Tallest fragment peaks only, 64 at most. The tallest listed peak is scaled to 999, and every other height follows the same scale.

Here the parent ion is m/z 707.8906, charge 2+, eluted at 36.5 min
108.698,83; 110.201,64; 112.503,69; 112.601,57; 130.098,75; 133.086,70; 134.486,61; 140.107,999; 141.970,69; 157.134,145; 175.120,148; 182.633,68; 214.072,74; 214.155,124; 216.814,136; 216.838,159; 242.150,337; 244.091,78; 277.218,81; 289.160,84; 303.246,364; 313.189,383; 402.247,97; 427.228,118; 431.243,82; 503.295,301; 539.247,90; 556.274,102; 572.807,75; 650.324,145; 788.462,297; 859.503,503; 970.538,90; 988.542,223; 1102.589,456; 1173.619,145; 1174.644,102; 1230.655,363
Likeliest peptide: K(+56.03)GANEATK(+56.03)TLNR
ID confidence: moderate, 80%
Other possibilities: (+56.03)-KGANEATK(+56.03)TLNR [very low, 10%]
Protein: NHP2-like protein 1 (SNU13, P55769) | Residues: 37-48
Fragment annotation (top candidate):
m/z 859.503: y(7)+
m/z 1102.589: y(9)+
m/z 313.189: b(3)+
m/z 1230.655: y(11)+
m/z 242.150: b(2)+
m/z 503.295: y(4)+
m/z 788.462: y(6)+
m/z 988.542: y(8)+
m/z 175.120: y(1)+
m/z 1173.619: y(10)+
m/z 157.134: a(1)+
m/z 214.155: a(2)+
m/z 427.228: b(4)+
m/z 556.274: b(5)+
m/z 402.247: y(3)+
m/z 970.538: y(8)-H2O+
m/z 539.247: b(5)-NH3+
m/z 289.160: y(2)+
m/z 244.091: int NE

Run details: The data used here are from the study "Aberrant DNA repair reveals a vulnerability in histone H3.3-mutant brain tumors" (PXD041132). The origin of the sample is Homo sapiens. Conditions of this sample: run type: blank. Digest: trypsin. Fragmentation was carried out by HCD, with Q Exactive HF as the instrument.